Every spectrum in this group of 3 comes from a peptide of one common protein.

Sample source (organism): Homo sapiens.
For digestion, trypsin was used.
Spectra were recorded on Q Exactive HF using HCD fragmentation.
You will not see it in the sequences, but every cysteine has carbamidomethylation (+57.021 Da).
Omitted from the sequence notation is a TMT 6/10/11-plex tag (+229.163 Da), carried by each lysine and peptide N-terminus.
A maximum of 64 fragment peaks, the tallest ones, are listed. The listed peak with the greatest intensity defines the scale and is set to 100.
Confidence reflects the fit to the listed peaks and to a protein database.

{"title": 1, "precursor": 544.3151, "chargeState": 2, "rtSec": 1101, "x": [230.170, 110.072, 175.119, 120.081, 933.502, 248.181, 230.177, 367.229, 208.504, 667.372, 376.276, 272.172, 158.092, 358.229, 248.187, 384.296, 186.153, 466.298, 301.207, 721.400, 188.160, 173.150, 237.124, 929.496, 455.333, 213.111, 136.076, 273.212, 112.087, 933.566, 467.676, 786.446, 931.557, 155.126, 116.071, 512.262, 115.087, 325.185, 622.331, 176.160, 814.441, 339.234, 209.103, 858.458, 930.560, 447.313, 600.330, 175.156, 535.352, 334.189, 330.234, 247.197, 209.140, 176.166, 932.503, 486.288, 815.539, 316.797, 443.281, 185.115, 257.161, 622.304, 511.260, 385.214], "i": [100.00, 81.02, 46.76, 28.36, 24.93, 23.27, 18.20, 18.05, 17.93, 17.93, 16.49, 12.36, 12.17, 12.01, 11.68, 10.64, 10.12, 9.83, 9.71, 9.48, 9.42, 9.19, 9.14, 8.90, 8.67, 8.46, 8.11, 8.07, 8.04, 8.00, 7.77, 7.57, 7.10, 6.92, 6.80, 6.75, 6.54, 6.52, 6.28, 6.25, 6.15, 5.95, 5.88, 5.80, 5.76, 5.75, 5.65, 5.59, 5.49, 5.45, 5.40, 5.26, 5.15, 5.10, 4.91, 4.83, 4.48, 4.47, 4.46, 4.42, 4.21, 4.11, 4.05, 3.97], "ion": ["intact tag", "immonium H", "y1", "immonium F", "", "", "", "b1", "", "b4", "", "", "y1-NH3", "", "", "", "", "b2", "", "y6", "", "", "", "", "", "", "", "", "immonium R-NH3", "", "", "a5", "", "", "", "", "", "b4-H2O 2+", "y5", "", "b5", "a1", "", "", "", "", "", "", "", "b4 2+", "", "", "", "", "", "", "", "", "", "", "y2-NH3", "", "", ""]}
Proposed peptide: HVSNFVR
Confidence: 95%

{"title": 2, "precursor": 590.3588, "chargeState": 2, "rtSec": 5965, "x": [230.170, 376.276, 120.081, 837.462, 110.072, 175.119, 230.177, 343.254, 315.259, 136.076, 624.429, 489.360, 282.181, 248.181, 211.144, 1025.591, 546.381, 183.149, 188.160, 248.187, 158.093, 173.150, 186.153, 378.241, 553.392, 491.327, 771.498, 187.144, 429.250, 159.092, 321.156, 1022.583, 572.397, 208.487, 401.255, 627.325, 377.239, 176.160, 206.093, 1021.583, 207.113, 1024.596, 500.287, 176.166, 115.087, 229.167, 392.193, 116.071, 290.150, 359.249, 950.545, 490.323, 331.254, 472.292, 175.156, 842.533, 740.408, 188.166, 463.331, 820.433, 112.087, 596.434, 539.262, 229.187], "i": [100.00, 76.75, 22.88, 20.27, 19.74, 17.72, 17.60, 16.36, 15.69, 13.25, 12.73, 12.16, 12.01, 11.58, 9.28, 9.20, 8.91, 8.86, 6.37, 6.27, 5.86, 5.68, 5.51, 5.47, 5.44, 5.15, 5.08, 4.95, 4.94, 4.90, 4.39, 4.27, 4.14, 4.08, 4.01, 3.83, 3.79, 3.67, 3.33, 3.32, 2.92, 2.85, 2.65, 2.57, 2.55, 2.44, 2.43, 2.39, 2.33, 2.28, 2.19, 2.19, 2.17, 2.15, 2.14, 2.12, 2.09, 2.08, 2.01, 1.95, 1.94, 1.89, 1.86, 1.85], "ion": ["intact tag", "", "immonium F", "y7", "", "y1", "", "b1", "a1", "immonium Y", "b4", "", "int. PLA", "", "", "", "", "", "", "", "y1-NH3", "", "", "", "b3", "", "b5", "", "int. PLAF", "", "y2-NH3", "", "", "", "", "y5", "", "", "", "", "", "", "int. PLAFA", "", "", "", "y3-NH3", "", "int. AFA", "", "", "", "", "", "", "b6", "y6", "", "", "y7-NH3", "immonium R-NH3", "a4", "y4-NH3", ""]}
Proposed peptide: LPLAFAYR
Confidence: 99%

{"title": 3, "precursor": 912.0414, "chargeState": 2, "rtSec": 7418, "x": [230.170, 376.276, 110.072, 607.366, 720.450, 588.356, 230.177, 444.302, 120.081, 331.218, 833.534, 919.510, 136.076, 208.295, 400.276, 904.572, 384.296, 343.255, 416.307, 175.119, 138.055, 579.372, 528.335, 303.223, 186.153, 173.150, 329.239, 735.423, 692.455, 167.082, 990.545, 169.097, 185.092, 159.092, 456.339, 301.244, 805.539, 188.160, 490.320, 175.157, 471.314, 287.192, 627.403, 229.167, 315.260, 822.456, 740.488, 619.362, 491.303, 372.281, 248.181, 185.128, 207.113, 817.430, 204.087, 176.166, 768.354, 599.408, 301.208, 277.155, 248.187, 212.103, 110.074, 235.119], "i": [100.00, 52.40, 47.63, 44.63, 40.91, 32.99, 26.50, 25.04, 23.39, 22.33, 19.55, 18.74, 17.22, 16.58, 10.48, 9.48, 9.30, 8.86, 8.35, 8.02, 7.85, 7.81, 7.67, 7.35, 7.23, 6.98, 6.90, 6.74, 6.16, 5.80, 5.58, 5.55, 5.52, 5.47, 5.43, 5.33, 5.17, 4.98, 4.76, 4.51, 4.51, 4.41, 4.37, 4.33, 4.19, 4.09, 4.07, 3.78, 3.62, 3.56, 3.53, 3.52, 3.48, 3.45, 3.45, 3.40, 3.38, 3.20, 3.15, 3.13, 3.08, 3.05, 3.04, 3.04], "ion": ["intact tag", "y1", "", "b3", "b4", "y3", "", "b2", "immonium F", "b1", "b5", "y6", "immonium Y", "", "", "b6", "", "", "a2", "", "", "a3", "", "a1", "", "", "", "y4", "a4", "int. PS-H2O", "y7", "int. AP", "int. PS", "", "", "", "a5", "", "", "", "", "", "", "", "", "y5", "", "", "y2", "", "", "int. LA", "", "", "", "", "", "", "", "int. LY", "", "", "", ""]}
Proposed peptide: TLYLLAPSFPDK
Confidence: 99%

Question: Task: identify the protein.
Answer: Citron Rho-interacting kinase (CIT, O14578).